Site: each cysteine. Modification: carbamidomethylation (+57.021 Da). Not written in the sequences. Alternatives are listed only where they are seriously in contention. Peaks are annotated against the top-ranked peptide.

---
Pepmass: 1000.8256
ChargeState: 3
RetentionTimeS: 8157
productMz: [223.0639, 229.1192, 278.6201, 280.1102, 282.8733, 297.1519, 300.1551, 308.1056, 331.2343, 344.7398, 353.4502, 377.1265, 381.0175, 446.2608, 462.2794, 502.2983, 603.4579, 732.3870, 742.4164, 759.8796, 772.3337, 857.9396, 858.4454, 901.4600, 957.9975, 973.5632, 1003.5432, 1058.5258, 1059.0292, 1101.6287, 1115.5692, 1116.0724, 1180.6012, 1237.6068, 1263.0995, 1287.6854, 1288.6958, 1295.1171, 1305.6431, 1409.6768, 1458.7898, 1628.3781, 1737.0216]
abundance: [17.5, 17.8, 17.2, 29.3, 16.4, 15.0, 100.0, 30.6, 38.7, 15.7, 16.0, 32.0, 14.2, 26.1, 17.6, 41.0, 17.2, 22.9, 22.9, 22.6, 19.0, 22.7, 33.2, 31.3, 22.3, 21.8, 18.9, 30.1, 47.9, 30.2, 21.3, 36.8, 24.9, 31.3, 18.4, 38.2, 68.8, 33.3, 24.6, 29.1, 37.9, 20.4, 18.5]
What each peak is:
331.2343,y3
446.2608,y4
732.3870,y7
1003.5432,y10
1058.5258,y21(2+)
300.1551,b3
772.3337,b7
1059.0292,y21(2+) isotope
Proposed sequence: LADLDDELDSLSPVGRDADSLASQADALK
How sure: highly likely
Also possible: -
Elemental formula: C125H206N34O51
Cleavages seen: 7 of 28
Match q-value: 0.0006
From protein: Microtubule actin crosslinking factor 1 (MACF1, A0A671XC21)
Location: 4253-4281
Organism: Sparus aurata
Measured neutral mass: 2999.455 Da
Stretches of unproven order: L1-D3, L4-E7, D9-D19, S20-A22, S23-A25, A27-K29
Probable second peptide in the scan: CFSFGIGEGASSALINGLAK [z=2] - b2 308.1056, y5 502.2983, y10 973.5632, y12 1101.6287, y14 1287.6854

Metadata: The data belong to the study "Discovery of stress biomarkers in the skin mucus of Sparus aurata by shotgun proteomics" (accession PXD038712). Sample: Sparus aurata. Experimental condition: material: skin mucus; treatment: hypoxia. Protease for the digest: trypsin. MS instrument: Q Exactive.